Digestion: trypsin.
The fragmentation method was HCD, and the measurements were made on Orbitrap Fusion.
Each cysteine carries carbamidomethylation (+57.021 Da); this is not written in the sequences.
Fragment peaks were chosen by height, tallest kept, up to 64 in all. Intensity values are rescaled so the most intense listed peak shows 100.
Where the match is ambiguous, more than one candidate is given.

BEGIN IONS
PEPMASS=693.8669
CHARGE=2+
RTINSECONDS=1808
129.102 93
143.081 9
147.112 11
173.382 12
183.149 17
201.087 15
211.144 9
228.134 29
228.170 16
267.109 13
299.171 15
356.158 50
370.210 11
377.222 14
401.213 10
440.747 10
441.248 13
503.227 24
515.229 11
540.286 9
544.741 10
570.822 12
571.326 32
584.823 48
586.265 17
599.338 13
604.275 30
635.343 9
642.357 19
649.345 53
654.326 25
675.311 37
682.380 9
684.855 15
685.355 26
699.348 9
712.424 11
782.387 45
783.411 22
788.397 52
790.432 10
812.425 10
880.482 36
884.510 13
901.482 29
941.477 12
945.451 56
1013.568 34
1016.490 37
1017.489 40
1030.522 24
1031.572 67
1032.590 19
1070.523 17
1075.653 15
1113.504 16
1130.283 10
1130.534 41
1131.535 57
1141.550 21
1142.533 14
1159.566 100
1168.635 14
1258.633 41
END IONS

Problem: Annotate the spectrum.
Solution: y3 356.158, y4 503.227, y5 604.275, y6 675.311, y7 788.397, y8 901.482, y9 1030.522, y10 1159.566, y11 1258.633, b2 228.170, b5 599.338, b6 712.424, b8 884.510, b9 1031.572, b10 1168.635, b10²⁺ 584.823, b11²⁺ 649.345, y2-H2O 201.087, y5-H2O 586.265, y10-H2O 1141.550, b2-NH3 211.144, b9-H2O 1013.568, precursor-NH3²⁺ 685.355, internal HE 267.109, internal TFHE 515.229

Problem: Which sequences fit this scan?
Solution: KVEEILATFHEA, 0.99

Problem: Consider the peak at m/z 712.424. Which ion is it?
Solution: m/z 712.424 is b6: the first 6 residues (KVEEIL), charge 1+.

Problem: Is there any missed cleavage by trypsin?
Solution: 1 altogether: after K1.